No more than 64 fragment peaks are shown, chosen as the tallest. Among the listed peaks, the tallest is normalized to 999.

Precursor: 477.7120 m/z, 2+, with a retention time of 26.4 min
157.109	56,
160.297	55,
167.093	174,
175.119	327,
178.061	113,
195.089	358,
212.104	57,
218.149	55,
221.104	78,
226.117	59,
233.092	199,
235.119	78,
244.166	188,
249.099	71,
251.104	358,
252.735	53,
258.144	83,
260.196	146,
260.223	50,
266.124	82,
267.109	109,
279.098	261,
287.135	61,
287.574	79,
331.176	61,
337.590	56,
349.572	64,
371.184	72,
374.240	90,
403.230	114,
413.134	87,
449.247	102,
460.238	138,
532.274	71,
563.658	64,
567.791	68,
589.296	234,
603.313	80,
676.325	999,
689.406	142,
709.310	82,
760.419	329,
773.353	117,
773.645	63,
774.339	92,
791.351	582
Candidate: YDSGEVER
Assignment confidence: 0.99
Modified residues: none; Precursor mass error: +0.4 ppm; Share of listed intensity explained: 45%; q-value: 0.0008; Protein: Arginine--tRNA ligase (argS, O67068); Position in protein: 291-298; Precursor neutral mass: 953.409 Da; Specificity: one end was not made by the enzyme; Residues whose order the peaks leave open: V6-E7
Matched peaks: {"157.109": "y1-H2O", "175.119": "y1", "251.104": "a2", "279.098": "b2", "287.135": "y2-NH3", "403.230": "y3", "532.274": "y4", "589.296": "y5", "676.325": "y6", "791.351": "y7"}

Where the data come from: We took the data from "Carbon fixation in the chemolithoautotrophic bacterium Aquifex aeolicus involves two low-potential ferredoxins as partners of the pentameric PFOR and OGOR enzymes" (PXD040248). In terms of species, the sample is from Aquifex aeolicus. Recorded for this sample: strain: VF5; material: cells; medium: SME mineral medium with thiosulfate under H2/CO2; time: late exponential phase; extract: total protein extract (5% SDS), S-Trap digestion. Protein digestion was performed with trypsin. Acquisition: HCD on Q Exactive.